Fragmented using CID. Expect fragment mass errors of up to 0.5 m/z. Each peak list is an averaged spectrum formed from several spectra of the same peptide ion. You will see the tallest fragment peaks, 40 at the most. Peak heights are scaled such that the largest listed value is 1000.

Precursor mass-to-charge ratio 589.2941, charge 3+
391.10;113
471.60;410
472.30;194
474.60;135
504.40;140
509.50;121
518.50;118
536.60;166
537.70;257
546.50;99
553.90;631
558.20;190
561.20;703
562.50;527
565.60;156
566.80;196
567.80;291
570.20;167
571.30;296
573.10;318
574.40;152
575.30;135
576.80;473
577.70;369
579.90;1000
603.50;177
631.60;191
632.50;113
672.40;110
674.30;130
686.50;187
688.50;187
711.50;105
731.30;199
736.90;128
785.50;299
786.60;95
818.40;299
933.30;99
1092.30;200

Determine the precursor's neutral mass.
Neutral mass: 1764.860 Da; formula: (m/z − 1.00728) × 3.

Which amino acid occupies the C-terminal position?
Lysine, K.

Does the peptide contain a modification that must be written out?
Yes - oxidation on M4.

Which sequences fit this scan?
APEM[+15.9949]INLYSGLGIDEK
P(correct): 99%
Also possible: none close

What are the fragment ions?
391.10 y3; 474.60 b8²⁺; 518.50 b9²⁺; 537.70 b10-H2O²⁺; 558.20 b5; 561.20 y5; 603.50 b11²⁺; 631.60 b12²⁺; 674.30 y6; 688.50 b13²⁺; 731.30 y7; 736.90 b14-H2O²⁺; 818.40 y8; 1092.30 b10

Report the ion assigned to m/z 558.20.
m/z 558.20, ion b5, the first 5 residues (APEMI), charge 1+.

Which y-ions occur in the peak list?
y3, y5, y6, y7 and y8.

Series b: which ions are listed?
b5, b8, b9, b10, b11, b12 and b13.